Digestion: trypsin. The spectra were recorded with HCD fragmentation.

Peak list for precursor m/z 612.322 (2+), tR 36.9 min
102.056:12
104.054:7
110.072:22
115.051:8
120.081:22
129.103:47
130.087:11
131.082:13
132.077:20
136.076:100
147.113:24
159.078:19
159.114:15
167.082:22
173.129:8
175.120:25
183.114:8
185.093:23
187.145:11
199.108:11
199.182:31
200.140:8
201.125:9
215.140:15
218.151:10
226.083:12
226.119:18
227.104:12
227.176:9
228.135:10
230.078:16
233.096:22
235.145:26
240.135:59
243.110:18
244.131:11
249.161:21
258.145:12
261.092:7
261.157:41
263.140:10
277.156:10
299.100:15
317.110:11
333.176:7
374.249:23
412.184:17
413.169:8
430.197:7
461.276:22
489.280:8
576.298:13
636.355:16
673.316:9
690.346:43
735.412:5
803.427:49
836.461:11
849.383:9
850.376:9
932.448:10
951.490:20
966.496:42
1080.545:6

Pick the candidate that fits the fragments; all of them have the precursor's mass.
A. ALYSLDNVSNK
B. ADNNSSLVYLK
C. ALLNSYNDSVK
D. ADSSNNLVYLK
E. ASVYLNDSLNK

E (ASVYLNDSLNK). How many b and y ions does each candidate match? 2 for A, 1 for B, 1 for C, 1 for D and 9 for E.

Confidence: 0.99
Assignments:
147.11,y1
261.16,y2
461.28,y4
576.30,y5
690.35,y6
803.43,y7
966.50,y8
159.08,b2
258.15,b3
129.10,y1-H2O
130.09,y1-NH3
244.13,y2-NH3
673.32,y6-NH3
240.14,b3-H2O
131.08,a2
299.10,NDS-H2O internal
317.11,NDS internal
430.20,LNDS internal
136.08,immonium Y